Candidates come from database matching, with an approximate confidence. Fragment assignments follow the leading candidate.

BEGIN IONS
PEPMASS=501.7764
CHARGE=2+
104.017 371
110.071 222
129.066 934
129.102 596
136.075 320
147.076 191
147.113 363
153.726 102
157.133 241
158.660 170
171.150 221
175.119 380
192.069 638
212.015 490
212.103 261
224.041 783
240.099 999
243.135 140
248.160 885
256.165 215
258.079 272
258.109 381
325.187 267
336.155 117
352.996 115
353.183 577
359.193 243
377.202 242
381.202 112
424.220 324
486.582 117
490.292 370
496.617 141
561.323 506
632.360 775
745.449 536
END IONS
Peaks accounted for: 147.113 y_1 +K, 248.160 y_2 +T, 377.202 y_3 +E, 490.292 y_4 +L, 561.323 y_5 +A, 632.360 y_6 +A, 745.449 y_7 +L, 258.109 b_2 +EQ, 129.102 y_1-H2O, 359.193 y_3-H2O, 240.099 b_2-H2O, 353.183 b_3-H2O, 424.220 b_4-H2O, 243.135 internal LE, 256.165 internal LAA
Leading candidate: EQLAALETK (firm, 99%)
Mods: none
Formula: C43H75N11O16
Mass error: -1.1 ppm
Intensity explained: 53%
Cleavages seen: 7 of 8
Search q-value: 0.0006
Organism: Bacillus subtilis
Observed mass: 1001.538 Da
Residues the ladder does not order: E1-Q2

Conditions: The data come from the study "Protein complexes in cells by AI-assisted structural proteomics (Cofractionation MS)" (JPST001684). Taxon: Bacillus subtilis subsp. subtilis str. 168. Proteins were digested with trypsin. Mass spectrometer: Q Exactive.